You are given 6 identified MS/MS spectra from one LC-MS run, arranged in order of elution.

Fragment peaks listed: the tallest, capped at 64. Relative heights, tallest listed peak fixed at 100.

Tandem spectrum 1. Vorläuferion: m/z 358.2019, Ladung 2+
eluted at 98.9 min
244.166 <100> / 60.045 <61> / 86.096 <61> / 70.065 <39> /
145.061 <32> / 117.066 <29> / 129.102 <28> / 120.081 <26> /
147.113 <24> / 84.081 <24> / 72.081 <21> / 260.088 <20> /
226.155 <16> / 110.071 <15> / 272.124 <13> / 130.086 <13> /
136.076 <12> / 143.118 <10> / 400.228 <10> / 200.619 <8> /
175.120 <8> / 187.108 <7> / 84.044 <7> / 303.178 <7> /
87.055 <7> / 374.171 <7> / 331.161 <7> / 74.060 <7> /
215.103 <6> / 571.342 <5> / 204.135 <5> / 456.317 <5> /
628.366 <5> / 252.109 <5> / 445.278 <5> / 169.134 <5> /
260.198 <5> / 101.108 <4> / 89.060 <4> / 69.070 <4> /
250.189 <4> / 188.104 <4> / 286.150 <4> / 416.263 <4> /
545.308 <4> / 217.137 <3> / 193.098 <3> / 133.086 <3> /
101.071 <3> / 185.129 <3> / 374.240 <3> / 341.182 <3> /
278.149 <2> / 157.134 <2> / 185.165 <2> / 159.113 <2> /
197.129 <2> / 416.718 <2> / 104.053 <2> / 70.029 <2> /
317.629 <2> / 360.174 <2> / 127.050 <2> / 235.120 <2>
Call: SGDVIPK
Confidence: almost certain
Identified fragments:
244.166 <100> "y2" / 60.045 <61> "a1" / 86.096 <61> "L/I immonium" / 70.065 <39> "P immonium" /
145.061 <32> "b2" / 117.066 <29> "a2" / 129.102 <28> "y1-H2O" / 120.081 <26> "unassigned" /
147.113 <24> "y1" / 84.081 <24> "K-NH3 immonium" / 72.081 <21> "V immonium" / 260.088 <20> "b3" /
226.155 <16> "y2-H2O" / 110.071 <15> "unassigned" / 272.124 <13> "GDV internal" / 130.086 <13> "y1-NH3" /
136.076 <12> "unassigned" / 143.118 <10> "unassigned" / 400.228 <10> "unassigned" / 200.619 <8> "unassigned" /
175.120 <8> "unassigned" / 187.108 <7> "DV-CO internal" / 84.044 <7> "unassigned" / 303.178 <7> "unassigned" /
87.055 <7> "unassigned" / 374.171 <7> "unassigned" / 331.161 <7> "unassigned" / 74.060 <7> "unassigned" /
215.103 <6> "DV internal" / 571.342 <5> "y5" / 204.135 <5> "unassigned" / 456.317 <5> "y4" /
628.366 <5> "y6" / 252.109 <5> "unassigned" / 445.278 <5> "unassigned" / 169.134 <5> "unassigned" /
260.198 <5> "unassigned" / 101.108 <4> "K immonium" / 89.060 <4> "unassigned" / 69.070 <4> "unassigned" /
250.189 <4> "unassigned" / 188.104 <4> "unassigned" / 286.150 <4> "unassigned" / 416.263 <4> "unassigned" /
545.308 <4> "unassigned" / 217.137 <3> "unassigned" / 193.098 <3> "unassigned" / 133.086 <3> "unassigned" /
101.071 <3> "unassigned" / 185.129 <3> "unassigned" / 374.240 <3> "unassigned" / 341.182 <3> "unassigned" /
278.149 <2> "unassigned" / 157.134 <2> "unassigned" / 185.165 <2> "unassigned" / 159.113 <2> "unassigned" /
197.129 <2> "unassigned" / 416.718 <2> "unassigned" / 104.053 <2> "unassigned" / 70.029 <2> "unassigned" /
317.629 <2> "unassigned" / 360.174 <2> "unassigned" / 127.050 <2> "b2-H2O" / 235.120 <2> "unassigned"

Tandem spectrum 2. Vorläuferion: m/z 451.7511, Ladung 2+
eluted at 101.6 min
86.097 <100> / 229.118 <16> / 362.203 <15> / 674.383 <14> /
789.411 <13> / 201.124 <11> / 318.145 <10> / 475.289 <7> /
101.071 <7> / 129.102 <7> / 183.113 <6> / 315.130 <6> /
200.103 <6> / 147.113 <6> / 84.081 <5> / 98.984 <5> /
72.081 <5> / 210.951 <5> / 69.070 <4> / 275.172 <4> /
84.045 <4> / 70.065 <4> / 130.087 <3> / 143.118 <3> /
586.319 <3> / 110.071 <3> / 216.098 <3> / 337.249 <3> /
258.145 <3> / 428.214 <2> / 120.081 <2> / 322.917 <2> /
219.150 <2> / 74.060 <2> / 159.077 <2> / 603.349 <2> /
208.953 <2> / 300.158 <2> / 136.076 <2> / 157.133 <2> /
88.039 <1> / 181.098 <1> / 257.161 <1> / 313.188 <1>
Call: IDAQISQK
Confidence: almost certain
Identified fragments:
86.097 <100> "L/I immonium" / 229.118 <16> "b2" / 362.203 <15> "y3" / 674.383 <14> "y6" /
789.411 <13> "y7" / 201.124 <11> "a2" / 318.145 <10> "unassigned" / 475.289 <7> "y4" /
101.071 <7> "Q immonium" / 129.102 <7> "y1-H2O" / 183.113 <6> "unassigned" / 315.130 <6> "DAQ internal" /
200.103 <6> "AQ internal" / 147.113 <6> "y1" / 84.081 <5> "K-NH3 immonium" / 98.984 <5> "unassigned" /
72.081 <5> "unassigned" / 210.951 <5> "unassigned" / 69.070 <4> "unassigned" / 275.172 <4> "y2" /
84.045 <4> "Q-NH3 immonium" / 70.065 <4> "unassigned" / 130.087 <3> "y1-NH3" / 143.118 <3> "unassigned" /
586.319 <3> "y5-NH3" / 110.071 <3> "unassigned" / 216.098 <3> "SQ internal" / 337.249 <3> "unassigned" /
258.145 <3> "y2-NH3" / 428.214 <2> "b4" / 120.081 <2> "unassigned" / 322.917 <2> "unassigned" /
219.150 <2> "unassigned" / 74.060 <2> "unassigned" / 159.077 <2> "unassigned" / 603.349 <2> "y5" /
208.953 <2> "unassigned" / 300.158 <2> "b3" / 136.076 <2> "unassigned" / 157.133 <2> "unassigned" /
88.039 <1> "D immonium" / 181.098 <1> "unassigned" / 257.161 <1> "y2-H2O" / 313.188 <1> "AQI internal"

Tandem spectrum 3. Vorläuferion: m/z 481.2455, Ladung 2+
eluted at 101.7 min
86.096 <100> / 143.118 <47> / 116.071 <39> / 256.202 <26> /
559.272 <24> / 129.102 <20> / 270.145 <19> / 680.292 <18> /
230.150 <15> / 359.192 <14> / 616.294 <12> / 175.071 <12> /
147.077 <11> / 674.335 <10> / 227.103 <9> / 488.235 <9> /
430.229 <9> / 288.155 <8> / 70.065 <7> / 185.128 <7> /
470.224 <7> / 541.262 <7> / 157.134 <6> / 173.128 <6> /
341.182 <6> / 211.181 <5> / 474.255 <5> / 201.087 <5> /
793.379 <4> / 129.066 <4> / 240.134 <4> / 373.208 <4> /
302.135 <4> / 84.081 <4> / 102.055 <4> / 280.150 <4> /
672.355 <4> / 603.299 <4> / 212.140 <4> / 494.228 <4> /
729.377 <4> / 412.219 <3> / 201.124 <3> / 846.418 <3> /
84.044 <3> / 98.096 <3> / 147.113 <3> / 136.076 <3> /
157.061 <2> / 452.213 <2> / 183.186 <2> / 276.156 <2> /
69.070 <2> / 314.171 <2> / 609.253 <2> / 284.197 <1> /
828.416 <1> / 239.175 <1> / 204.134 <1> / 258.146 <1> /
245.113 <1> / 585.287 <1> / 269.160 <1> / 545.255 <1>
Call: SSIAETKEP
Confidence: almost certain
Identified fragments:
86.096 <100> "L/I immonium" / 143.118 <47> "unassigned" / 116.071 <39> "y1" / 256.202 <26> "unassigned" /
559.272 <24> "unassigned" / 129.102 <20> "unassigned" / 270.145 <19> "b3-H2O" / 680.292 <18> "unassigned" /
230.150 <15> "TK internal" / 359.192 <14> "b4" / 616.294 <12> "unassigned" / 175.071 <12> "b2" /
147.077 <11> "a2" / 674.335 <10> "y6" / 227.103 <9> "y2-H2O" / 488.235 <9> "b5" /
430.229 <9> "AETK internal" / 288.155 <8> "b3" / 70.065 <7> "P immonium" / 185.128 <7> "IA internal" /
470.224 <7> "b5-H2O" / 541.262 <7> "unassigned" / 157.134 <6> "IA-CO internal" / 173.128 <6> "SI-CO internal" /
341.182 <6> "b4-H2O" / 211.181 <5> "unassigned" / 474.255 <5> "y4" / 201.087 <5> "AE internal" /
793.379 <4> "unassigned" / 129.066 <4> "unassigned" / 240.134 <4> "KE-H2O internal" / 373.208 <4> "y3" /
302.135 <4> "AET internal" / 84.081 <4> "K-NH3 immonium" / 102.055 <4> "E immonium" / 280.150 <4> "unassigned" /
672.355 <4> "unassigned" / 603.299 <4> "y5" / 212.140 <4> "TK-H2O internal" / 494.228 <4> "unassigned" /
729.377 <4> "unassigned" / 412.219 <3> "unassigned" / 201.124 <3> "SI internal" / 846.418 <3> "b8" /
84.044 <3> "E-H2O immonium" / 98.096 <3> "unassigned" / 147.113 <3> "unassigned" / 136.076 <3> "unassigned" /
157.061 <2> "b2-H2O" / 452.213 <2> "unassigned" / 183.186 <2> "unassigned" / 276.156 <2> "unassigned" /
69.070 <2> "unassigned" / 314.171 <2> "IAE internal" / 609.253 <2> "unassigned" / 284.197 <1> "unassigned" /
828.416 <1> "b8-H2O" / 239.175 <1> "unassigned" / 204.134 <1> "unassigned" / 258.146 <1> "KE internal" /
245.113 <1> "y2" / 585.287 <1> "y5-H2O" / 269.160 <1> "unassigned" / 545.255 <1> "unassigned"

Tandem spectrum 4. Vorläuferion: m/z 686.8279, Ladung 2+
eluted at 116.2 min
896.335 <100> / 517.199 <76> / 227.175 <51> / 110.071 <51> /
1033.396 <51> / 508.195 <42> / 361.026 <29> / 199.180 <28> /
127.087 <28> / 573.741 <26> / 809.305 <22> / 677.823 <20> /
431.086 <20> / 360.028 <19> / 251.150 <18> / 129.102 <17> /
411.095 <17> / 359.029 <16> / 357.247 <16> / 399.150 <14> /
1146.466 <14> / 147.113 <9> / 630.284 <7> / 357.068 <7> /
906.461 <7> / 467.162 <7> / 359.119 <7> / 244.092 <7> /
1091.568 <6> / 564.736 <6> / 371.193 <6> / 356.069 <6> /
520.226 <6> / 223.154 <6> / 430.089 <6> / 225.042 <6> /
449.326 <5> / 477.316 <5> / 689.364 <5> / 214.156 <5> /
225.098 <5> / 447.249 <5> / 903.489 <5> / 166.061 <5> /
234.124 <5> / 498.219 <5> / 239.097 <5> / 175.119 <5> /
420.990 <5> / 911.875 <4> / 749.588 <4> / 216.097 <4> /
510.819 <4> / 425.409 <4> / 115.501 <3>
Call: ILIHSC(+57.02)EQC(+57.02)GR
Confidence: almost certain
Identified fragments:
896.335 <100> "y7" / 517.199 <76> "y8(2+)" / 227.175 <51> "b2" / 110.071 <51> "H immonium" /
1033.396 <51> "y8" / 508.195 <42> "y8-H2O(2+)" / 361.026 <29> "unassigned" / 199.180 <28> "a2" /
127.087 <28> "unassigned" / 573.741 <26> "y9(2+)" / 809.305 <22> "y6" / 677.823 <20> "p-H2O(2+)" /
431.086 <20> "unassigned" / 360.028 <19> "unassigned" / 251.150 <18> "IH internal" / 129.102 <17> "unassigned" /
411.095 <17> "unassigned" / 359.029 <16> "unassigned" / 357.247 <16> "unassigned" / 399.150 <14> "unassigned" /
1146.466 <14> "y9" / 147.113 <9> "unassigned" / 630.284 <7> "y10(2+)" / 357.068 <7> "unassigned" /
906.461 <7> "unassigned" / 467.162 <7> "unassigned" / 359.119 <7> "unassigned" / 244.092 <7> "unassigned" /
1091.568 <6> "unassigned" / 564.736 <6> "y9-H2O(2+)" / 371.193 <6> "unassigned" / 356.069 <6> "unassigned" /
520.226 <6> "y4" / 223.154 <6> "IH-CO internal" / 430.089 <6> "unassigned" / 225.042 <6> "unassigned" /
449.326 <5> "a4" / 477.316 <5> "b4" / 689.364 <5> "unassigned" / 214.156 <5> "unassigned" /
225.098 <5> "HS internal" / 447.249 <5> "unassigned" / 903.489 <5> "unassigned" / 166.061 <5> "unassigned" /
234.124 <5> "unassigned" / 498.219 <5> "unassigned" / 239.097 <5> "unassigned" / 175.119 <5> "y1" /
420.990 <5> "unassigned" / 911.875 <4> "unassigned" / 749.588 <4> "unassigned" / 216.097 <4> "unassigned" /
510.819 <4> "unassigned" / 425.409 <4> "unassigned" / 115.501 <3> "unassigned"

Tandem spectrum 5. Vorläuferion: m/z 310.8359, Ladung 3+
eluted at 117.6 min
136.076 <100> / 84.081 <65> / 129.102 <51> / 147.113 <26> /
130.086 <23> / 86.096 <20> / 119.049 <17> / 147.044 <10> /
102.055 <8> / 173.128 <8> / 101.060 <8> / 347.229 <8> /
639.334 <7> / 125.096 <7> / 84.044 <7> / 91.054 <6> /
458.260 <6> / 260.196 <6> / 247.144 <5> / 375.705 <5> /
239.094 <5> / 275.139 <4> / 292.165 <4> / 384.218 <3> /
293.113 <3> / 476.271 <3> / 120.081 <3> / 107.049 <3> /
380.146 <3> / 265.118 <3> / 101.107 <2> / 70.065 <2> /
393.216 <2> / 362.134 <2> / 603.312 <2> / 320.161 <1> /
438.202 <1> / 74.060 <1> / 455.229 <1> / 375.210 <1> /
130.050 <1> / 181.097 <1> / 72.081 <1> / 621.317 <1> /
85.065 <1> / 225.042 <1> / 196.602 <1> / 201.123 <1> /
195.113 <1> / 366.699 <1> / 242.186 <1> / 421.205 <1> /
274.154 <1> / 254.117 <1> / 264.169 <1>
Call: YKYESLK
Confidence: almost certain
Identified fragments:
136.076 <100> "Y immonium" / 84.081 <65> "K-NH3 immonium" / 129.102 <51> "y1-H2O" / 147.113 <26> "y1" /
130.086 <23> "y1-NH3" / 86.096 <20> "L/I immonium" / 119.049 <17> "unassigned" / 147.044 <10> "unassigned" /
102.055 <8> "E immonium" / 173.128 <8> "SL-CO internal" / 101.060 <8> "unassigned" / 347.229 <8> "y3" /
639.334 <7> "y5" / 125.096 <7> "unassigned" / 84.044 <7> "E-H2O immonium" / 91.054 <6> "unassigned" /
458.260 <6> "y4-H2O" / 260.196 <6> "y2" / 247.144 <5> "unassigned" / 375.705 <5> "y6-NH3(2+)" /
239.094 <5> "unassigned" / 275.139 <4> "b2-NH3" / 292.165 <4> "b2" / 384.218 <3> "y6(2+)" /
293.113 <3> "YE internal" / 476.271 <3> "y4" / 120.081 <3> "unassigned" / 107.049 <3> "unassigned" /
380.146 <3> "YES internal" / 265.118 <3> "YE-CO internal" / 101.107 <2> "K immonium" / 70.065 <2> "unassigned" /
393.216 <2> "unassigned" / 362.134 <2> "YES-H2O internal" / 603.312 <2> "unassigned" / 320.161 <1> "unassigned" /
438.202 <1> "b3-NH3" / 74.060 <1> "y1(2+)" / 455.229 <1> "b3" / 375.210 <1> "y6-H2O(2+)" /
130.050 <1> "unassigned" / 181.097 <1> "unassigned" / 72.081 <1> "unassigned" / 621.317 <1> "y5-H2O" /
85.065 <1> "unassigned" / 225.042 <1> "unassigned" / 196.602 <1> "unassigned" / 201.123 <1> "SL internal" /
195.113 <1> "unassigned" / 366.699 <1> "unassigned" / 242.186 <1> "y2-H2O" / 421.205 <1> "KYE internal" /
274.154 <1> "b2-H2O" / 254.117 <1> "unassigned" / 264.169 <1> "a2"

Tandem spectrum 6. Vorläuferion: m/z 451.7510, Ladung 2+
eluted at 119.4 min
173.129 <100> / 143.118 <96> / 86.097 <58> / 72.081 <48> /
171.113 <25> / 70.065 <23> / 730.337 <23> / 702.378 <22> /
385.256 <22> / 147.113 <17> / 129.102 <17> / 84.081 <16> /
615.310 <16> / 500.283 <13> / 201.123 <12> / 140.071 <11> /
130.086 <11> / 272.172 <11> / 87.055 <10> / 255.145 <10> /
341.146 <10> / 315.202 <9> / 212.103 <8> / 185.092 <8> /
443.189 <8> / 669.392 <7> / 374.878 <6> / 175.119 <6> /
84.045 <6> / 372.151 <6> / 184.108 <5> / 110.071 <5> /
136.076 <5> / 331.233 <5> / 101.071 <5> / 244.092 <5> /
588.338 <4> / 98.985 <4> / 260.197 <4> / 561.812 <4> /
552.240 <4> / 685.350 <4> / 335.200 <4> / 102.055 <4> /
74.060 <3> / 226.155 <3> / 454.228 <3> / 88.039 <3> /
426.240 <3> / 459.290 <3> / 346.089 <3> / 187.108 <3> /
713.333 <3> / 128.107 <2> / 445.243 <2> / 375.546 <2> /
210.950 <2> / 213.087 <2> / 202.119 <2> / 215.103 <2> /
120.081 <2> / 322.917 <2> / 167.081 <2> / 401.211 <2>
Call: SLNEQALK
Confidence: almost certain
Identified fragments:
173.129 <100> "a2" / 143.118 <96> "unassigned" / 86.097 <58> "L/I immonium" / 72.081 <48> "unassigned" /
171.113 <25> "unassigned" / 70.065 <23> "unassigned" / 730.337 <23> "unassigned" / 702.378 <22> "y6" /
385.256 <22> "unassigned" / 147.113 <17> "y1" / 129.102 <17> "y1-H2O" / 84.081 <16> "K-NH3 immonium" /
615.310 <16> "unassigned" / 500.283 <13> "unassigned" / 201.123 <12> "b2" / 140.071 <11> "unassigned" /
130.086 <11> "y1-NH3" / 272.172 <11> "unassigned" / 87.055 <10> "N immonium" / 255.145 <10> "unassigned" /
341.146 <10> "unassigned" / 315.202 <9> "unassigned" / 212.103 <8> "unassigned" / 185.092 <8> "unassigned" /
443.189 <8> "NEQA internal" / 669.392 <7> "unassigned" / 374.878 <6> "unassigned" / 175.119 <6> "unassigned" /
84.045 <6> "E-H2O immonium" / 372.151 <6> "NEQ internal" / 184.108 <5> "unassigned" / 110.071 <5> "unassigned" /
136.076 <5> "unassigned" / 331.233 <5> "y3" / 101.071 <5> "Q immonium" / 244.092 <5> "unassigned" /
588.338 <4> "y5" / 98.985 <4> "unassigned" / 260.197 <4> "y2" / 561.812 <4> "unassigned" /
552.240 <4> "unassigned" / 685.350 <4> "y6-NH3" / 335.200 <4> "unassigned" / 102.055 <4> "E immonium" /
74.060 <3> "unassigned" / 226.155 <3> "unassigned" / 454.228 <3> "unassigned" / 88.039 <3> "unassigned" /
426.240 <3> "unassigned" / 459.290 <3> "y4" / 346.089 <3> "unassigned" / 187.108 <3> "unassigned" /
713.333 <3> "unassigned" / 128.107 <2> "unassigned" / 445.243 <2> "unassigned" / 375.546 <2> "unassigned" /
210.950 <2> "unassigned" / 213.087 <2> "unassigned" / 202.119 <2> "unassigned" / 215.103 <2> "unassigned" /
120.081 <2> "unassigned" / 322.917 <2> "unassigned" / 167.081 <2> "unassigned" / 401.211 <2> "unassigned"

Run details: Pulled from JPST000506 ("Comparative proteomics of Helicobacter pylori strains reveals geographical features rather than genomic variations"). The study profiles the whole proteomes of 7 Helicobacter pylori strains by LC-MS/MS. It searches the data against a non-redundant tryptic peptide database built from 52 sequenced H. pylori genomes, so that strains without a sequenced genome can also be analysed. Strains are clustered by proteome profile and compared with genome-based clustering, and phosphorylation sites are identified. Sample details: organism: Helicobacter pylori. The proteins had been digested by trypsin.